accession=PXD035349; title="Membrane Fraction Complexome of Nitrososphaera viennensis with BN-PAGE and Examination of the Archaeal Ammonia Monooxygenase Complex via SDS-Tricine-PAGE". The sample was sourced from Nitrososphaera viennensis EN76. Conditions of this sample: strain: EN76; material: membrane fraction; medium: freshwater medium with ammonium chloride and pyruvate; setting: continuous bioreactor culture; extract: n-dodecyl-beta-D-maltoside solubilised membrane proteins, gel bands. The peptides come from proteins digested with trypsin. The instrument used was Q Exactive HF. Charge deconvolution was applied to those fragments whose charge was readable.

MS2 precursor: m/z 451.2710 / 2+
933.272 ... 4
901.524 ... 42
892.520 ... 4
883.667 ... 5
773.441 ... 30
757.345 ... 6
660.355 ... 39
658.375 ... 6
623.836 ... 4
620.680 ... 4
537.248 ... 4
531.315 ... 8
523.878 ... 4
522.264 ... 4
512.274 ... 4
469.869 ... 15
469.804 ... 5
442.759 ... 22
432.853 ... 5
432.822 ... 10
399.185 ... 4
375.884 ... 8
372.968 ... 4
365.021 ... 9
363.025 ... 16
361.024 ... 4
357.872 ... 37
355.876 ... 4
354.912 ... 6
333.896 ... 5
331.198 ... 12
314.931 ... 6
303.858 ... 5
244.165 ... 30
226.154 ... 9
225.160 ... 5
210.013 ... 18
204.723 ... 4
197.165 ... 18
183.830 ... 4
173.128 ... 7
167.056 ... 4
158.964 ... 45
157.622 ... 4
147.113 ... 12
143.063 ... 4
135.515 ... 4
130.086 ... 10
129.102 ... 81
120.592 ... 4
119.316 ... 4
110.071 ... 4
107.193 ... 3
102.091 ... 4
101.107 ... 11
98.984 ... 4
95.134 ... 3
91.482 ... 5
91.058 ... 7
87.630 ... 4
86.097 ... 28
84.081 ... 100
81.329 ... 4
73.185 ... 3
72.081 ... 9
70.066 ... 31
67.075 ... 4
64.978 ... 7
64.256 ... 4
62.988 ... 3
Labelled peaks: {"y(1) +K": 147.113, "y(2) +P": 244.165, "y(3) +S": 331.198, "y(5) +SI": 531.315, "y(6) +E": 660.355, "y(7) +I": 773.441, "b(6)": 658.375, "y(1)-H2O": 129.102, "y(1)-NH3": 130.086, "y(2)-H2O": 226.154, "b(2)-NH3": 225.160, "a(1)": 101.107, "parent-NH3++": 442.759, "imm. P": 70.066, "imm. K-NH3": 84.081, "imm. L/I": 86.097}
Peptide call: KIESISPK
Posterior probability: 99%
Mods: none
Monoisotopic mass: 900.5280 Da
Mass error: -0.6 ppm
Explained intensity: 51%
Bonds covered: 6 of 7
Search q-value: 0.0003
Neutral mass: 900.527 Da
Order not shown by the fragments: S4-I5